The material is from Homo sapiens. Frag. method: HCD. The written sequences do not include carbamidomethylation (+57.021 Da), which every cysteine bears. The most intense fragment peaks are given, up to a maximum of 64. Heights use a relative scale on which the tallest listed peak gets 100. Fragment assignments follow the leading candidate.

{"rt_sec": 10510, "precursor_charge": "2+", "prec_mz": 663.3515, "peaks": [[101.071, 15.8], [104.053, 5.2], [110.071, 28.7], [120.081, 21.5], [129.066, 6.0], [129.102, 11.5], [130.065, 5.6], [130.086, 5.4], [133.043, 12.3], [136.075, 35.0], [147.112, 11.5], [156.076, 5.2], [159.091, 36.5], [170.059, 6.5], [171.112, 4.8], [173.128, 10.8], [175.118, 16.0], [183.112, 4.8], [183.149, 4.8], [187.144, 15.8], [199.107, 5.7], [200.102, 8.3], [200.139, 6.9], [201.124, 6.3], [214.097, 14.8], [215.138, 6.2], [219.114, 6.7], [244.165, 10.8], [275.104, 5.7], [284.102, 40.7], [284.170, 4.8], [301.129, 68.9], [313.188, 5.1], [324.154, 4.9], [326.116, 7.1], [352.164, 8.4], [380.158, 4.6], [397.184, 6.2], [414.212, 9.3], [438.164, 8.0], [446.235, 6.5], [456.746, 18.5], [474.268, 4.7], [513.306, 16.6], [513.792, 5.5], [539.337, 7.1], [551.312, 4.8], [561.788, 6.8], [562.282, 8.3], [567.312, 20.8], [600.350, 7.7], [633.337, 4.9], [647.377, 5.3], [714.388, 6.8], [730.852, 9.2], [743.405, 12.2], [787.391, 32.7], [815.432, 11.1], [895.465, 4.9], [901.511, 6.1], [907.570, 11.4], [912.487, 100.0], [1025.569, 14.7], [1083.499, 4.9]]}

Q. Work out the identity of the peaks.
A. 175.118 y1, 600.350 y5, 714.388 y6, 815.432 y7, 912.487 y8, 456.746 y8^2+, 1025.569 y9, 301.129 b2, 414.212 b3, 895.465 y8-NH3, 284.102 b2-NH3, 397.184 b3-NH3, 171.112 int. PT-CO, 199.107 int. PT, 101.071 Imm-Q, 159.091 Imm-W

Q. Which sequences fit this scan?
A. WNLPTNSPLQR
Confidence: very strong, 99%
Lower-ranked matches: nothing close

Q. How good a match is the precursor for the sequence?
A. Using the theoretical m/z of 663.3517, one obtains an error of -0.3 ppm.